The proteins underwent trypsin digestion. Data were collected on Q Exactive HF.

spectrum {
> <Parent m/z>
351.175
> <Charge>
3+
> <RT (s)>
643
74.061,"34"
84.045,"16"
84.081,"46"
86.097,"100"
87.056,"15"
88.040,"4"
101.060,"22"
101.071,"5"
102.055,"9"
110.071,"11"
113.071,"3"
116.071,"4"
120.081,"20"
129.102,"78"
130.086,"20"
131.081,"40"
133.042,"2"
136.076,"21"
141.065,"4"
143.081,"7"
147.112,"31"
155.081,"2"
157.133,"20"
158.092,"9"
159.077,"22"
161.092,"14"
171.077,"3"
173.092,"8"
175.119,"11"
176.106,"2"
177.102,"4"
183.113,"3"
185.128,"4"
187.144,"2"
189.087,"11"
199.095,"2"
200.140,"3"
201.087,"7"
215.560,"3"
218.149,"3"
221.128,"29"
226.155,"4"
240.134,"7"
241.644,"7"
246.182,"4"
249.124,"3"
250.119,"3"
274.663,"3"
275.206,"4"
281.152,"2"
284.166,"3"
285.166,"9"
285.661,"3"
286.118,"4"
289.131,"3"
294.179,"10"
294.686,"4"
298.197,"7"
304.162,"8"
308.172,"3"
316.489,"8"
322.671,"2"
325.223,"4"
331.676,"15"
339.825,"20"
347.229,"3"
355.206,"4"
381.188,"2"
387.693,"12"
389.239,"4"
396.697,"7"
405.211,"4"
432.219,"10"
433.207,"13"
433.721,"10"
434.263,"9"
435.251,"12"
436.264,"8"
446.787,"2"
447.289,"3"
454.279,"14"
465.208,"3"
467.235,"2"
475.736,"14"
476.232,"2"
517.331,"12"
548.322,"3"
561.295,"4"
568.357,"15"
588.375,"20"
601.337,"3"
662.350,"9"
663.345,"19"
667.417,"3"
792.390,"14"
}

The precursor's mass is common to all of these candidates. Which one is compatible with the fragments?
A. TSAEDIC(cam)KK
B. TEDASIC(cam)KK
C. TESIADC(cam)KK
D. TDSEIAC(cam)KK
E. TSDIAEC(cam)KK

Answer: A

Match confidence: very strong, 99%
Ion assignments: 74.06 is y1^2, 84.05 is immonium E-H2O, 84.08 is immonium K-NH3, 86.10 is immonium L/I, 88.04 is immonium D, 102.06 is immonium E, 129.10 is y1-H2O, 130.09 is y1-NH3, 133.04 is immonium C(cam), 147.11 is y1, 161.09 is a2, 171.08 is b2-H2O, 189.09 is b2, 274.66 is y4^2, 275.21 is y2, 387.69 is y6-H2O^2, 396.70 is y6^2, 432.22 is y7^2, 475.74 is y8^2, 548.32 is y4, 663.35 is y5, 792.39 is y6